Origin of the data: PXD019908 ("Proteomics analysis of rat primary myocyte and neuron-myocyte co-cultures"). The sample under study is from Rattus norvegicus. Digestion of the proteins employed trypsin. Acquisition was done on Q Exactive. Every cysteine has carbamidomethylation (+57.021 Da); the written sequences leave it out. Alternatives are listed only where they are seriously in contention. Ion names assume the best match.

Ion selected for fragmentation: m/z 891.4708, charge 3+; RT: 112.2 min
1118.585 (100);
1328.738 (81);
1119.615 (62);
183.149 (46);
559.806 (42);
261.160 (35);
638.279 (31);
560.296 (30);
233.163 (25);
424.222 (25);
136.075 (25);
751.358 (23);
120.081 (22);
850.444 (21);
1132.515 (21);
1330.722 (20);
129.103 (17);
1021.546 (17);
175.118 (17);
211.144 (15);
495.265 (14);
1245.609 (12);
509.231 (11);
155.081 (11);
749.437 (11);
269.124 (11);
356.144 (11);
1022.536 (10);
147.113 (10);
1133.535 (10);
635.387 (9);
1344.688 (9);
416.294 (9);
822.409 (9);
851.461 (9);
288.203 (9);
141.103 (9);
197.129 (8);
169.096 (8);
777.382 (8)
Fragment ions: F immonium at 120.081 | Y immonium at 136.075 | internal AP-28 at 141.103 | internal GP at 155.081 | internal AP at 169.096 | y1 at 175.118 | internal PI-28 at 183.149 | internal VP at 197.129 | internal PI at 211.144 | a2 at 233.163 | b2 at 261.160 | internal PGN at 269.124 | y2 at 288.203 | internal PEE at 356.144 | b3 at 424.222 | b4 at 495.265 | y10^2 at 559.806 | y5 at 635.387 | y6 at 749.437 | b8 at 777.382 | y9 at 1021.546 | y10 at 1118.585 | b11 at 1132.515 | b12 at 1245.609 | y12 at 1328.738 | b13 at 1344.688
Shortlist: {"LFYAPAGGPEELVPIPGNTNYAILR": 0.99}
Modified residues: none
Molecular formula: C125H190N30O35
Theoretical neutral mass: 2671.4010 Da
Error: -3.9 ppm
Backbone bonds with an ion: 13 of 24
Protein: Collagen type XII alpha 1 chain (Col12a1, A0A0G2KAJ7)
Neutral mass: 2671.391 Da